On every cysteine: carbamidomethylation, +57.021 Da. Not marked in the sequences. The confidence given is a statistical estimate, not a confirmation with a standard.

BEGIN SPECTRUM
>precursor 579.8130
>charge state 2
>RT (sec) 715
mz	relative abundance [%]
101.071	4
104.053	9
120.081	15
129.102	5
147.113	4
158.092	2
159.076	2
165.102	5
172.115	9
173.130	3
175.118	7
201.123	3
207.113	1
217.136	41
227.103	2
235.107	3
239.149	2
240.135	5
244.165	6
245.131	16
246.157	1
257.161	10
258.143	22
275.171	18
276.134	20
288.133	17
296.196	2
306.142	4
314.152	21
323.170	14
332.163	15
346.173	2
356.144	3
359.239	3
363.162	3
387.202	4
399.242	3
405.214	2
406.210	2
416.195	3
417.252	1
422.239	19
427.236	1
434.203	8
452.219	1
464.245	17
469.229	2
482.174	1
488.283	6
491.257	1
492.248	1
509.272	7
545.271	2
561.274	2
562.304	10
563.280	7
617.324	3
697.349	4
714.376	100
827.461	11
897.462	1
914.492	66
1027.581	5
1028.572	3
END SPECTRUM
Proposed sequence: MLSLPEELAR
P(correct): 99%
Calculated mass: 1157.6114 Da
Bonds covered: 9 of 9
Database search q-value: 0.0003
Peak annotations: 175.118 is y1, 246.157 is y2, 359.239 is y3, 488.283 is y4, 617.324 is y5, 714.376 is y6, 827.461 is y7, 914.492 is y8, 1027.581 is y9, 245.131 is b2, 332.163 is b3, 158.092 is y1-NH3, 697.349 is y6-NH3, 897.462 is y8-NH3, 314.152 is b3-H2O, 427.236 is b4-H2O, 217.136 is a2, 201.123 is LS internal, 227.103 is PE internal, 356.144 is PEE internal, 469.229 is LPEE internal, 104.053 is Imm-M

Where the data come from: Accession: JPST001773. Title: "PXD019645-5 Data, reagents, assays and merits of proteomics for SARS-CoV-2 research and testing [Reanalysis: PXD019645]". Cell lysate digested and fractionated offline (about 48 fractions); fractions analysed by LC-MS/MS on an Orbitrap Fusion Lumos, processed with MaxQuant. The proteins had been digested by trypsin. The spectra were recorded on Orbitrap Fusion Lumos.